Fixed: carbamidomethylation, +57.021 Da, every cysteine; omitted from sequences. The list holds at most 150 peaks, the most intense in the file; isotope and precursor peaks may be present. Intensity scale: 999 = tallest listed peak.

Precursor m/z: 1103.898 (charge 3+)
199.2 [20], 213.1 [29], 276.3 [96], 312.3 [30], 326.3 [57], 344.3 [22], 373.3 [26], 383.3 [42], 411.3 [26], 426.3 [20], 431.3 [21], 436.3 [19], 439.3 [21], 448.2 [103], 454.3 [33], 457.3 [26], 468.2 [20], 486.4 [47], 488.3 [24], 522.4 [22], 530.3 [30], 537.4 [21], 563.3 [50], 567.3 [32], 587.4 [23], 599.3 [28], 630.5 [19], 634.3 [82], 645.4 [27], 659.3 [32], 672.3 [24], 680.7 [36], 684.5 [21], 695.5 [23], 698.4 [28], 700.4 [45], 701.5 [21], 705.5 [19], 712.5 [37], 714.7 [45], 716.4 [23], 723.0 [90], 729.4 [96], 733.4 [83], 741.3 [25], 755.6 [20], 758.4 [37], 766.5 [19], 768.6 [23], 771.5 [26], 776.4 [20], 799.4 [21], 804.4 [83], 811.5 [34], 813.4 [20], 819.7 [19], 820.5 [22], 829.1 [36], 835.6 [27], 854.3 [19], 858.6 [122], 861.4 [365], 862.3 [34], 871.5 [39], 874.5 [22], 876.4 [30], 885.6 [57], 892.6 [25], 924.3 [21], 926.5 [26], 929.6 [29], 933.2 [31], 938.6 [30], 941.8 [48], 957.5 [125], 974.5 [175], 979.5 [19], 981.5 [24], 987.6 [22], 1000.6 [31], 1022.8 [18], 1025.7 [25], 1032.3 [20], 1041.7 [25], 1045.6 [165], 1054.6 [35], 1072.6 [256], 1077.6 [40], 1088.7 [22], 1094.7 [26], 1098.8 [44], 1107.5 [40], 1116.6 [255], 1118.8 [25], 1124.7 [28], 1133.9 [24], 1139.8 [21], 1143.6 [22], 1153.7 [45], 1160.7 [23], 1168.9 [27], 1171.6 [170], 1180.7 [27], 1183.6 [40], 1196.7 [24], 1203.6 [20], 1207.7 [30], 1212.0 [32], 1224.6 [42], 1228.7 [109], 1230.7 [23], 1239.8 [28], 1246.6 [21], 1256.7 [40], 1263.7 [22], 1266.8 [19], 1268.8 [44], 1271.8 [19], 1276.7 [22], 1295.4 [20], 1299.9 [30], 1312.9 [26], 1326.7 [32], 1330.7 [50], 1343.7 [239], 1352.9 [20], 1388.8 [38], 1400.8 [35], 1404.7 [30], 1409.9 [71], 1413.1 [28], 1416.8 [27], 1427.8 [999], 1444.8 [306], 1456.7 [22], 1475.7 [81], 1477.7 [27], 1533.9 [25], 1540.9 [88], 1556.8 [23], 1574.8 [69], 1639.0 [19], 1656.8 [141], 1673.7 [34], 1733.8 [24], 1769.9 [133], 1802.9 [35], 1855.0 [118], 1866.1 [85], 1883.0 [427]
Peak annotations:
y2 276.3
y4 448.2
y5 563.3
y6 634.3
y7 733.4
y8 804.4
y9 861.4
y10 974.5
y11 1045.6
y12 1116.6
y14 1330.7
y15 1427.8
y16 1540.9
y19 1866.1
y31++ 1533.9
b4 486.4
b7 729.4
b8 858.6
b9 957.5
b10 1072.6
b11 1171.6
b12 1228.7
b13 1343.7
b14 1444.8
b14++ 723.0
b16 1656.8
b17 1769.9
b18 1883.0
y7-NH3 716.4
b13-NH3 1326.7
a18 1855.0
y9 isotope 862.3
ID: RSELSGVEVDVGDTPDLLPTIAALGAVADGDTR, 99%
Modifications: none; Formula: C140H233N39O53; Intensity explained: 60%; Backbone bonds with an ion: 24 of 32; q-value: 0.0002; Precursor neutral mass: 3308.672 Da; Residues whose order the peaks leave open: R1-S2, E3-L4, S5-V7, P15-D16, T20-I21, G30-D31, T32-R33

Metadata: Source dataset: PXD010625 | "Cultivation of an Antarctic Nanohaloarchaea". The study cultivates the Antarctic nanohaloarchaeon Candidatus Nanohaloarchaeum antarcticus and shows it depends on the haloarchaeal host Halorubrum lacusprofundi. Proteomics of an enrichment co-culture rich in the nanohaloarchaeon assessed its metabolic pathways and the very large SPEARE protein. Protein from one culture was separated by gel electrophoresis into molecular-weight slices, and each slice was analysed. Sample details: run type: fraction series; organism: Candidatus Nanohaloarchaeum antarcticus with Halorubrum lacusprofundi (enrichment co-culture); material: cells (whole cell protein extract); extract: SDS-PAGE gel slice, in-gel trypsin digest; fraction: gel slice 52-95 kDa. The protease used was trypsin. The instrument in this experiment was Orbitrap Fusion Lumos. Fragments were measured at unit resolution, so match them within 0.5 m/z.